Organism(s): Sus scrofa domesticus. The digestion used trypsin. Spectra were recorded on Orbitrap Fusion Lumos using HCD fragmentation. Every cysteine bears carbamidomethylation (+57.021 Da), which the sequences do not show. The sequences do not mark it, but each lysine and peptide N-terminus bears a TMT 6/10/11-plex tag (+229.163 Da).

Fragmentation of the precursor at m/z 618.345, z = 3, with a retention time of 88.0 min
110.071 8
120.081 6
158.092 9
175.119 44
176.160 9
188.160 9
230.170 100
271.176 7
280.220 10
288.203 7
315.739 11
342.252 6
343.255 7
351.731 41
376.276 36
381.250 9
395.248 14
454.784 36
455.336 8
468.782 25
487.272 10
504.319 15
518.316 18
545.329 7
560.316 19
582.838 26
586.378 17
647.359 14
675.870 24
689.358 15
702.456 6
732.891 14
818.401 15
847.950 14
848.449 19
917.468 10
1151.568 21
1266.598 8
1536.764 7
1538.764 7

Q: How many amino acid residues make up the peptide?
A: 12 residues.

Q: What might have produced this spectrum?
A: KDSFVEEGNTLR (almost certain, 99%)

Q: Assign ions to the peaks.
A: y1 +R 175.119, y2 +L 288.203, y5 +GNT 560.316, y6 +E 689.358, y7 +E 818.401, y8 +V 917.468, y10 +SF 1151.568, y11 +D 1266.598, b2 +KD 702.456, b2^2+ 351.731, b3^2+ +S 395.248, b4^2+ +F 468.782, b5^2+ +V 518.316, b6^2+ +E 582.838, b7^2+ +E 647.359, b8^2+ +G 675.870, b9^2+ +N 732.891, y1-17 158.092, y2-17 271.176, immonium F 120.081, tag ion 230.170

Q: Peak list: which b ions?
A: b2, b3, b4, b5, b6, b7, b8 and b9.

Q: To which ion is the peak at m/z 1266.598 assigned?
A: That's y11 at m/z 1266.598, in other words the last 11 residues (DSFVEEGNTLR), charge 1+.